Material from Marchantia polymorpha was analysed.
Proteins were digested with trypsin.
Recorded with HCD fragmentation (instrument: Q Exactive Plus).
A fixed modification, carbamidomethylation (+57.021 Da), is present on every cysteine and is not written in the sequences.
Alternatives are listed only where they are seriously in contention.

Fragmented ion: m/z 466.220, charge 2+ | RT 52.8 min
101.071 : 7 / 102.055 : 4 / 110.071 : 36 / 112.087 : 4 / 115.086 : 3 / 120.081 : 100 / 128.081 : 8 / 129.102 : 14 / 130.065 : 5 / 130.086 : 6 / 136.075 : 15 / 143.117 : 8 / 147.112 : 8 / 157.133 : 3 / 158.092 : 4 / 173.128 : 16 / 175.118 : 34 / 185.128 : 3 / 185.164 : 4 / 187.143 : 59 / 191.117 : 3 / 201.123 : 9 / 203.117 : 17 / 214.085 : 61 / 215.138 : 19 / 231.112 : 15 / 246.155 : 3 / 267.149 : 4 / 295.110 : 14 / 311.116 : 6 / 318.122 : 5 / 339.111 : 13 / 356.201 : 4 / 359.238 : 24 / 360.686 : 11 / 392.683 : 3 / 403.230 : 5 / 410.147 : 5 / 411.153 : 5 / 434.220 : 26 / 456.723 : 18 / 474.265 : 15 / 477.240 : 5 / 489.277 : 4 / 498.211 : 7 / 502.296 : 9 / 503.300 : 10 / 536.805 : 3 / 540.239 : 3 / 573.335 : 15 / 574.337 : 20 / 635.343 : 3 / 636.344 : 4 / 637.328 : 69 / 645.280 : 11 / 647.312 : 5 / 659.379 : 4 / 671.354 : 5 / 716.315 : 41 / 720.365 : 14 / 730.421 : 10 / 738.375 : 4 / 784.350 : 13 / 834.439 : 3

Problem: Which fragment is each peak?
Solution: y1 +R at 175.118, y2 +A at 246.155, y3 +L at 359.238, y4 +D at 474.265, y5 +Y at 637.328, y6^2 +M[Oxidation] at 392.683, b2 +FM[Oxidation] at 295.110, y1-NH3 at 158.092, y6-CH4SO at 720.365, y6-CH4SO^2 at 360.686, b2-CH4SO at 231.112, precursor-CH4SO^2 at 434.220, imm. R-NH3 at 112.087, imm. F at 120.081, imm. Y at 136.075

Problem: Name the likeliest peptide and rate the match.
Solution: FM[Oxidation]YDLAR
ID confidence: 99%
Other candidates: nothing close

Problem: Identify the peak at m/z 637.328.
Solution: The peak at m/z 637.328 comes from y5, that is, the last 5 residues (YDLAR), charge 1+.

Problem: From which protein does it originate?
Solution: Fungal lipase-type domain-containing protein (AXG93_4492s1210, A0A176W5C4), residues 26 to 32; number of other genes with the same peptide: 1.

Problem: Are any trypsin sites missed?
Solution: There are none.

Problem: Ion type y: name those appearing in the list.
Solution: y1, y2, y3, y4, y5 and y6.